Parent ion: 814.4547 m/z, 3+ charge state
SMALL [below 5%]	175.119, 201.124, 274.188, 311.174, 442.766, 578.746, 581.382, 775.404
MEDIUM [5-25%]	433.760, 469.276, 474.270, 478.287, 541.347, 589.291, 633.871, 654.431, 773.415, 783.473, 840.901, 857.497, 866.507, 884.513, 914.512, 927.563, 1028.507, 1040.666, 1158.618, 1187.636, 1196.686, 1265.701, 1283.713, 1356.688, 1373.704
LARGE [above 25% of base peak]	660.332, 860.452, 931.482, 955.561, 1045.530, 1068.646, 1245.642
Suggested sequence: RAVTLLETALQSLNASIADAEVR
Confidence: very strong, 99%
Modified residues: none; Formula: C104H181N31O36; Calculated mass: 2440.3286 Da; Mass error: +5.6 ppm; Matched intensity: 90%; Bond coverage: 17 of 22; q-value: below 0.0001; Protein match: Tetratricopeptide repeat-containing protein (BN1205_049750, B9Q0P3); Residues: 138-160; Residues the ladder does not order: R1-L5, A20-E21
Matched peaks:
175.119	y1 +R
274.188	y2 +V
474.270	y4 +AE
589.291	y5 +D
660.332	y6 +A
773.415	y7 +I
860.452	y8 +S
931.482	y9 +A
1045.530	y10 +N
1158.618	y11 +L
1245.642	y12 +S
1373.704	y13 +Q
541.347	b5
654.431	b6 +L
783.473	b7 +E
884.513	b8 +T
442.766	b8^2+
955.561	b9 +A
478.287	b9^2+
1068.646	b10 +L
1196.686	b11 +Q
1283.713	b12 +S
1028.507	y10-NH3
1356.688	y13-NH3
866.507	b8-H2O
433.760	b8-H2O^2+
469.276	b9-H2O^2+
1265.701	b12-H2O
927.563	a9
201.124	int VT

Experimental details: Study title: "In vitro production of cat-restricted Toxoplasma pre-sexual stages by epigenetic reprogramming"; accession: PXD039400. The study's record names Homo sapiens and Toxoplasma gondii RH. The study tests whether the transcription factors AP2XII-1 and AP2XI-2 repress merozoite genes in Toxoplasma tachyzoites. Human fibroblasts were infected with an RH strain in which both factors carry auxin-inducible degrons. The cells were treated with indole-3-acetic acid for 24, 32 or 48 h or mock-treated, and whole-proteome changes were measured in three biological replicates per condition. Enzymatic digestion was performed using trypsin. For these measurements the instrument was Q Exactive HF.